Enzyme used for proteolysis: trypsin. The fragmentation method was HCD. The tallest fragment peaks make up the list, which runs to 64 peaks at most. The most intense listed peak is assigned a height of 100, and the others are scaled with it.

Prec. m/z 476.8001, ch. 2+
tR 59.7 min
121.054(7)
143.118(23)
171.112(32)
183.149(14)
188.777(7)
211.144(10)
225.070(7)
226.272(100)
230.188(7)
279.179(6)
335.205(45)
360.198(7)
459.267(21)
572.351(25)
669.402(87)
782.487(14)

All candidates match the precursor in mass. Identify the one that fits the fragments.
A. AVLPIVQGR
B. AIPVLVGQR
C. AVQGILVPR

The answer is A. Count of matched b and y ions: 7 for A, 3 for B and 2 for C.

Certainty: 99%
Assignments: [(143.118, "a2"), (171.112, "b2"), (183.149, "internal LP-CO"), (211.144, "internal LP"), (335.205, "y6^2"), (360.198, "y3"), (459.267, "y4"), (572.351, "y5"), (669.402, "y6"), (782.487, "y7")]